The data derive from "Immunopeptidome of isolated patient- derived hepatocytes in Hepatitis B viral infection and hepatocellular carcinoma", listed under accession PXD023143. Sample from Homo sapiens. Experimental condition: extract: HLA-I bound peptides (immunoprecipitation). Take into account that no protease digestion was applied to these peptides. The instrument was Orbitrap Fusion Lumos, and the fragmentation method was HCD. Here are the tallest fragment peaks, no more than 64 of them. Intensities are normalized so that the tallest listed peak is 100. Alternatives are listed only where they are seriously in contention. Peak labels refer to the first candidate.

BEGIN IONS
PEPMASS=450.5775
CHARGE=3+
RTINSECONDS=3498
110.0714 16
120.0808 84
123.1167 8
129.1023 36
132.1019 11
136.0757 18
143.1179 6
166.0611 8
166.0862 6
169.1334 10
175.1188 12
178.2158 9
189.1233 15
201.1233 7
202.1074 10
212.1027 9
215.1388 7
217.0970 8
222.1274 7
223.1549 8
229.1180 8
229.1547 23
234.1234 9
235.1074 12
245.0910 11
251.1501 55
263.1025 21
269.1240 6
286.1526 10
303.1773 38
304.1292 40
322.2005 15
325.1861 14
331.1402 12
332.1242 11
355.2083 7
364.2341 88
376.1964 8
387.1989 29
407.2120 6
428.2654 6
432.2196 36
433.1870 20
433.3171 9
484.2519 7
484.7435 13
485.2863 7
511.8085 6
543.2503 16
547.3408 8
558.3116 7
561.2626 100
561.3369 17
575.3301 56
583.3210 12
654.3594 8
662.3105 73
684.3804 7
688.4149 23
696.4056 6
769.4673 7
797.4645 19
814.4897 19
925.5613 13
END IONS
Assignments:
* 175.1188 = y1 +R
* 303.1773 = y2 +Q
* 432.2196 = y3 +E
* 561.2626 = y4 +E
* 662.3105 = y5 +T
* 251.1501 = b2 +LH
* 364.2341 = b3 +L
* 575.3301 = b5 +PN
* 688.4149 = b6 +L
* 286.1526 = y2-NH3
* 543.2503 = y4-H2O
* 484.7435 = y8-H2O(2+)
* 223.1549 = a2
* 212.1027 = int PN
* 215.1388 = int LT
* 325.1861 = int LPN
* 110.0714 = Imm-H
Top hit: LHLPNLTEEQR - 0.99
Modified residues: none; Error: +0.6 ppm; Backbone bonds with an ion: 8 of 10; Residues whose order the peaks leave open: L1-H2, P4-N5